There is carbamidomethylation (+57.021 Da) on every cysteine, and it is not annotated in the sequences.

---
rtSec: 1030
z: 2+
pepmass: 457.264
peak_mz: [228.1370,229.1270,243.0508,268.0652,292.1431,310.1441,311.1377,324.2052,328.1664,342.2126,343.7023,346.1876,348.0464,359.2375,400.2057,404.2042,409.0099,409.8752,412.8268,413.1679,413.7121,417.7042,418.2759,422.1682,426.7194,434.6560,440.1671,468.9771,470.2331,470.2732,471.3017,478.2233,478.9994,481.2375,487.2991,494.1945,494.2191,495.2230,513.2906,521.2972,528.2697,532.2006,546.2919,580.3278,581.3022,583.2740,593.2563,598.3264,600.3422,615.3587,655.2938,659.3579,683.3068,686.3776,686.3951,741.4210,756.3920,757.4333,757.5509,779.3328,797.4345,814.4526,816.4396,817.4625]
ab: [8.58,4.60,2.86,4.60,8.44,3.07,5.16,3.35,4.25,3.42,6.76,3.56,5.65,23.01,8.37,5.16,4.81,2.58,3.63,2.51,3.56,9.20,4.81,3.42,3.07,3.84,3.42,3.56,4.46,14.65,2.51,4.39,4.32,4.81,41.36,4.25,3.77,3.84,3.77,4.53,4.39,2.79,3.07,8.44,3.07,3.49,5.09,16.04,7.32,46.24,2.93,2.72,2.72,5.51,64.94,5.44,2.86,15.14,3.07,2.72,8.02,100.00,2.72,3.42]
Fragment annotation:
m/z 359.2375: y3 +ALR
m/z 487.2991: y4 +Q
m/z 615.3587: y5 +Q
m/z 686.3951: y6 +A
m/z 343.7023: y6(2+)
m/z 757.4333: y7 +A
m/z 814.4526: y8 +G
m/z 228.1370: b3 +VGA
m/z 342.2126: y3-NH3
m/z 470.2732: y4-NH3
m/z 598.3264: y5-NH3
m/z 797.4345: y8-NH3
Proposed sequence: VGAAQQALR
Match probability: 99%
Competing matches: n/a
Mods: none; Chemical formula: C38H68N14O12; Calculated mass: 912.5141 Da; Share of listed intensity explained: 61%; Protein match: DNA-directed DNA polymerase (CCNA_03867, A0A0H3CCP5); Species: Caulobacter vibrioides; Observed mass: 912.513 Da; Residues whose order the peaks leave open: A7-R9

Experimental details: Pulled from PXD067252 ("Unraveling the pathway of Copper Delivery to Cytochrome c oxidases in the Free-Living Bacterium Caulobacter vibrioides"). organism=Caulobacter vibrioides NA1000. Conditions of this sample: strain: NA1000; material: whole cells. Proteins were digested with trypsin. Measured on timsTOF Pro.